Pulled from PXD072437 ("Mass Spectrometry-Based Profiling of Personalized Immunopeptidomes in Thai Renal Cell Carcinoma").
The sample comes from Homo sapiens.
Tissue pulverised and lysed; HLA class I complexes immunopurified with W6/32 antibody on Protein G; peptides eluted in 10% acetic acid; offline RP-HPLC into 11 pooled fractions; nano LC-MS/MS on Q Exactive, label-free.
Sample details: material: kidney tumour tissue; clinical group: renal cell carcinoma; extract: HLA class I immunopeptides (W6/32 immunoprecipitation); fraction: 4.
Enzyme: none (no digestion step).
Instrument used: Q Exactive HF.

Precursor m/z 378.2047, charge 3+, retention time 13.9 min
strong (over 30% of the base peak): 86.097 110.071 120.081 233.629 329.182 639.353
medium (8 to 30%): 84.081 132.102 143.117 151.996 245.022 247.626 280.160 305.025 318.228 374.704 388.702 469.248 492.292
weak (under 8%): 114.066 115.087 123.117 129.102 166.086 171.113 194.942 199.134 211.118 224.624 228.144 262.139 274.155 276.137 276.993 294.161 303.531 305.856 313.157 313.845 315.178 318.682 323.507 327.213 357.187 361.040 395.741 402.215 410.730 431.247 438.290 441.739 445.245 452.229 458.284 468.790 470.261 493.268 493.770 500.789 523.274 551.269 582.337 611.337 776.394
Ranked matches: {"AREHGIRFF": "99%"}
Calculated mass: 1131.5938 Da
Explained intensity: 44%
Backbone bonds with an ion: 7 of 8
Precursor neutral mass: 1131.592 Da
Order taken from the database: A1-R2
Explained peaks: 86.097 is imm L/I, 110.071 is imm H, 120.081 is imm F, 143.117 is int. GI-CO, 166.086 is y1, 171.113 is int. GI, 211.118 is b2-NH3, 228.144 is b2, 247.626 is b4^2, 276.137 is b5^2, 313.157 is y2, 327.213 is int. GIR, 357.187 is b3, 402.215 is b7-NH3^2, 410.730 is b7^2, 452.229 is y3-NH3, 469.248 is y3, 523.274 is a5, 551.269 is b5, 582.337 is y4, 639.353 is y5